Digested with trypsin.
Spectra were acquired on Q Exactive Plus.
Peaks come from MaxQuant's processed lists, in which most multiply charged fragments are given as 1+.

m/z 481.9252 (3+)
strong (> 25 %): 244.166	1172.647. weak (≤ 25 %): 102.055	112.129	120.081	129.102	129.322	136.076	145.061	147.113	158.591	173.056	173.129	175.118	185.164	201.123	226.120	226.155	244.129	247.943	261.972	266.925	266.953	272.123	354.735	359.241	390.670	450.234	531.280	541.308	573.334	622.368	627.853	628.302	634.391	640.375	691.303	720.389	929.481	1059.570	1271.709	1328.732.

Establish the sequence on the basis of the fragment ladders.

Precursor at m/z 481.9252 and 3+, hence neutral mass 1442.754 Da.

y series, C-terminal residue first, counted from water plus a proton (19.018):
y1 147.113: +128.095 = K
y2 244.166: +97.053 = P
y(n) 531.280: +287.114 = possibly T + W
y(n) 691.303: +160.023 = C(+57.02)
y(n) 1059.570: +368.267 = a gap (residues unknown)
y(n) 1172.647: +113.077 = L/I
y(n) 1271.709: +99.062 = V
y(n) 1328.732: +57.023 = G
Delta mass, final y ion to intact peptide (MH+): 115.03 = D

b ladder, starting at 1.007 for a proton, read from the N-terminus:
b2 173.056: +172.049 = possibly D + G
b3 272.123: +99.067 = V
b5 541.308: +269.185 = possibly L/I + R
b6 640.375: +99.067 = V

Across the two ladders, b 541.308 to the complement of y 1059.570: 156.11 = R
Across the two ladders, b 640.375 to the complement of y 691.303: 113.09 = L/I

From these steps alone: DGVLRVLC[Carbamidomethyl]{287.114}PK. Mass does not tell L from I, so L stands for either.

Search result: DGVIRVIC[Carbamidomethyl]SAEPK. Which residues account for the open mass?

287.114 = SAE (calculated 287.112)
Peptide mass: 1442.755 Da (calculated).

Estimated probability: 99%
Annotated peaks: 102.06 immonium E; 129.10 y1-H2O; 145.06 a2; 147.11 y1; 173.06 b2; 226.16 y2-H2O; 244.13 a3; 244.17 y2; 272.12 b3; 531.28 y5; 541.31 b5; 622.37 b6-H2O; 627.85 y11-NH3++; 640.38 b6; 691.30 y6; 1059.57 y9; 1172.65 y10; 1271.71 y11; 1328.73 y12